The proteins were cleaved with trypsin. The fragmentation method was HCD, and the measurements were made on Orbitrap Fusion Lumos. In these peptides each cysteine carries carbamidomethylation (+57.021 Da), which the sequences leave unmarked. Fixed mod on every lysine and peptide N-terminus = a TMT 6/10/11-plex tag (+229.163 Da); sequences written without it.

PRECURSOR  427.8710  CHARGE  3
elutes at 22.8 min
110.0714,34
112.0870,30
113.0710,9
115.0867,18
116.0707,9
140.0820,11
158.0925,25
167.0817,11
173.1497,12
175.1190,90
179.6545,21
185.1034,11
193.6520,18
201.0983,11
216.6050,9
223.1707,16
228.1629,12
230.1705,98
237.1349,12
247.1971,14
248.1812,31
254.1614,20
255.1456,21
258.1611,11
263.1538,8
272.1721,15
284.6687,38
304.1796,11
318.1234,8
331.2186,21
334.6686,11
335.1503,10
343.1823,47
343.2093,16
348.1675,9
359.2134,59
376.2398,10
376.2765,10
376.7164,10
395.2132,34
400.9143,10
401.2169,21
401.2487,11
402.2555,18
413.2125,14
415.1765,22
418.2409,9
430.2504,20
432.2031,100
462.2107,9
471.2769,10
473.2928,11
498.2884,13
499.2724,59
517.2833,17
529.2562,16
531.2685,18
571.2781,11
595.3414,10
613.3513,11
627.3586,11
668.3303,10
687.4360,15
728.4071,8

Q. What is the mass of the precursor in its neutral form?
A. The calculation (m/z − 1.00728) × 3 returns 1280.591 Da.

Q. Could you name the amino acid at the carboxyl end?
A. R, arginine.

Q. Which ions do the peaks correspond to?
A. 175.1190 (y1+ +R) | 335.1503 (y2+ +C) | 432.2031 (y3+ +P) | 216.6050 (y3++) | 343.1823 (y5++ +PR) | 359.2134 (b1+ +E) | 430.2504 (b2+ +A) | 158.0925 (y1-NH3+) | 318.1234 (y2-NH3+) | 415.1765 (y3-NH3+) | 571.2781 (y4-NH3+) | 668.3303 (y5-NH3+) | 334.6686 (y5-NH3++) | 413.2125 (y7-H3PO4++) | 499.2724 (b3-H3PO4+) | 376.7164 (b5-H3PO4++) | 331.2186 (a1+) | 402.2555 (a2+) | 395.2132 (precursor-H3PO4+++) | 254.1614 (internal PR) | 112.0870 (R-NH3 immonium) | 230.1705 (cleaved tag)

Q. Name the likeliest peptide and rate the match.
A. EAS(ph)PRPCR
How sure: 99%

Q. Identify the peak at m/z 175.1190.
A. m/z: 175.1190 | Ion: y1+ | Description: the last residue (R), charge 1+

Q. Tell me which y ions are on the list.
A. y1, y2, y3 and y5.